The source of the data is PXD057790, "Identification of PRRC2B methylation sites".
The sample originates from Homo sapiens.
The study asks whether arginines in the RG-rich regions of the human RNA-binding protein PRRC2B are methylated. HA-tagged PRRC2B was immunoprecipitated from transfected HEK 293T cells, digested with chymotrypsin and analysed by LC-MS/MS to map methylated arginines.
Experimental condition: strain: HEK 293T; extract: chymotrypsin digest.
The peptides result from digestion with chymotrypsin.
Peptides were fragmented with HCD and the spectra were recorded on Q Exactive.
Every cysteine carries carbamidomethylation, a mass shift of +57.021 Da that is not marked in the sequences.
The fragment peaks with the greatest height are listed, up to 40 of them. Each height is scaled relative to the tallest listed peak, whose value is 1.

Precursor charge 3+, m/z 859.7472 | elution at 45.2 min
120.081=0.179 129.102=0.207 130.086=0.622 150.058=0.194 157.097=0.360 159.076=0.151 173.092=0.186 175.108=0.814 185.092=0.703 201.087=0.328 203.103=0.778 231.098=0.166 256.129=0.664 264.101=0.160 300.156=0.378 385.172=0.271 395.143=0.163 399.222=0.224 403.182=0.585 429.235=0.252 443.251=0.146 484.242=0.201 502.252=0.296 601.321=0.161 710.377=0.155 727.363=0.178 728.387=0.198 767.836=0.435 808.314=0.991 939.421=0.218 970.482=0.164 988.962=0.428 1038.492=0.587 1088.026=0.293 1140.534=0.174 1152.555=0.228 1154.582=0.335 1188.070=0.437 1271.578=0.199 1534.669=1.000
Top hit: TTAEVVVTEIPKEEKDPGMGAMGGM (confidence 0.90)
Modifications: none
Theoretical neutral mass: 2576.2172 Da
Share of listed intensity explained: 81%
Bonds covered: 11 of 24
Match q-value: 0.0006
From protein: 60 kDa heat shock protein, mitochondrial (HSPD1, P10809)
Residues: 540-564
Measured neutral mass: 2576.220 Da
Specificity: one end was not made by the enzyme
Residues whose order the peaks leave open: T8-I10, P11-D16, P17-A21
Assigned peaks:
120.081=0.179(unassigned) 129.102=0.207(unassigned) 130.086=0.622(unassigned) 150.058=0.194(y(1)) 157.097=0.360(unassigned) 159.076=0.151(unassigned) 173.092=0.186(internal TA) 175.108=0.814(a(2)) 185.092=0.703(b(2)-18) 201.087=0.328(internal AE) 203.103=0.778(b(2)) 231.098=0.166(internal TE) 256.129=0.664(b(3)-18) 264.101=0.160(y(3)) 300.156=0.378(internal AEV) 385.172=0.271(b(4)-18) 395.143=0.163(y(4)) 399.222=0.224(internal AEVV) 403.182=0.585(b(4)) 429.235=0.252(internal VVTE) 443.251=0.146(internal VTEI) 484.242=0.201(b(5)-18) 502.252=0.296(b(5)) 601.321=0.161(b(6)) 710.377=0.155(unassigned) 727.363=0.178(internal PKEEKD) 728.387=0.198(unassigned) 767.836=0.435(y(15)^2) 808.314=0.991(y(9)) 939.421=0.218(y(18)^2) 970.482=0.164(unassigned) 988.962=0.428(y(19)^2) 1038.492=0.587(y(20)^2) 1088.026=0.293(y(21)^2) 1140.534=0.174(unassigned) 1152.555=0.228(y(22)^2) 1154.582=0.335(unassigned) 1188.070=0.437(y(23)^2) 1271.578=0.199(unassigned) 1534.669=1.000(y(15))